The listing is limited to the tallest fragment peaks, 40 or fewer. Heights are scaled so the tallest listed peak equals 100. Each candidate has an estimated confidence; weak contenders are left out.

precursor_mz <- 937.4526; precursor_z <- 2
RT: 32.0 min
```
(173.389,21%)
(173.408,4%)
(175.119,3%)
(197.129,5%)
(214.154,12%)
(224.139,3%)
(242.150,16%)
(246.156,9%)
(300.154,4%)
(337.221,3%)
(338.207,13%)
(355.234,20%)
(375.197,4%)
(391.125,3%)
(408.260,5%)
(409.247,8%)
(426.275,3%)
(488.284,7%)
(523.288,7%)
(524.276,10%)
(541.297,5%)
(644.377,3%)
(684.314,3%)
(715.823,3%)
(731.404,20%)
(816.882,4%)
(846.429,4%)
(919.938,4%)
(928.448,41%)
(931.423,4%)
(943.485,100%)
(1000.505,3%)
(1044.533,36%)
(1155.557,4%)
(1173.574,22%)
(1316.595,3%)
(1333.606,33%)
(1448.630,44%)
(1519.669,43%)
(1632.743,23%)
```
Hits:
- QLLADC[Carbamidomethyl]ETPDSGVLEAR: 99%
Molecular formula: C77H128N22O30S
Error: +1.0 ppm
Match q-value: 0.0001
Organism: Ferrimicrobium acidiphilum
Precursor neutral mass: 1872.891 Da
Peaks accounted for: 175.119 (y1), 246.156 (y2), 375.197 (y3), 488.284 (y4), 644.377 (y6), 731.404 (y7), 846.429 (y8), 943.485 (y9), 1044.533 (y10), 1173.574 (y11), 1333.606 (y12), 1448.630 (y13), 1519.669 (y14), 1632.743 (y15), 816.882 (y15 2+), 242.150 (b2), 355.234 (b3), 426.275 (b4), 541.297 (b5), 931.423 (b8), 1155.557 (y11-H2O), 224.139 (b2-H2O), 337.221 (b3-H2O), 338.207 (b3-NH3), 408.260 (b4-H2O), 409.247 (b4-NH3), 523.288 (b5-H2O), 524.276 (b5-NH3), 214.154 (a2), 928.448 (precursor-H2O 2+), 300.154 (int LAD)

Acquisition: The sample analysed here came from Ferrimicrobium acidiphilum DSM 19497. Sample details: run type: fraction series; strain: DSM 19497; material: cells; fraction: basic reverse phase fraction 05. The sample was digested using trypsin. Mass spectrometer Orbitrap Fusion, fragmentation HCD.